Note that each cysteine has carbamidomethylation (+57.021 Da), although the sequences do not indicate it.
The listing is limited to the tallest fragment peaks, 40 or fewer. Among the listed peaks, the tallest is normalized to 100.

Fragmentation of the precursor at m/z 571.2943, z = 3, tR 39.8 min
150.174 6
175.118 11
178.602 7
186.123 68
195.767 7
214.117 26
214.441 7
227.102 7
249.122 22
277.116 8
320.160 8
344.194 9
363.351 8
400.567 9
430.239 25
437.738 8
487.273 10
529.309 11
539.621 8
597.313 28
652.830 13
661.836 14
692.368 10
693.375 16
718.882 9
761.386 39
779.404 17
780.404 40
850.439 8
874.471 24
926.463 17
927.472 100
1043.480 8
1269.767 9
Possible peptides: {"EFLEGYVIGQDSAKR": 0.99}
Modified residues: none; Molecular formula: C76H118N20O25; Share of listed intensity explained: 30%; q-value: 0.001; From protein: ATP-dependent Clp protease ATP-binding subunit ClpX (clpX, A0R196); Location: 69-83; Precursor neutral mass: 1710.861 Da; Residues the ladder does not order: E1-F2, G5-Y6, G9-K14
Marked peaks:
150.174 6 n/a
175.118 11 y1
178.602 7 n/a
186.123 68 n/a
195.767 7 n/a
214.117 26 n/a
214.441 7 n/a
227.102 7 n/a
249.122 22 a2
277.116 8 b2
320.160 8 internal-GYV
344.194 9 n/a
363.351 8 n/a
400.567 9 n/a
430.239 25 n/a
437.738 8 y8(2+)
487.273 10 y9(2+)
529.309 11 n/a
539.621 8 n/a
597.313 28 y11(2+)
652.830 13 y12-H2O(2+)
661.836 14 y12(2+)
692.368 10 n/a
693.375 16 n/a
718.882 9 n/a
761.386 39 y7
779.404 17 n/a
780.404 40 n/a
850.439 8 n/a
874.471 24 y8
926.463 17 n/a
927.472 100 n/a
1043.480 8 n/a
1269.767 9 n/a
Likely co-fragmented peptide: NVFSYVPGTR (2+, m/z 570.30): b2 (214.12); y4 (430.24); y5 (529.31); y6 (692.37); y7 (779.40); y8 (926.46)

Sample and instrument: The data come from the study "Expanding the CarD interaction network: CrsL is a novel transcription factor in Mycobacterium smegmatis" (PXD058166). The analysed material came from Mycolicibacterium smegmatis. Recorded for this sample: material: cells; genotype: ApeB-FLAG; treatment: anhydrotetracycline induction; dose: 10 ng/mL anhydrotetracycline; time: exponential phase (6 h); medium: Middlebrook 7H9 with 0.2% glycerol and 0.05% Tween 80; extract: anti-FLAG immunoprecipitation eluate. Digested with trypsin. Spectra were acquired by HCD fragmentation; the instrument was Orbitrap Fusion Lumos.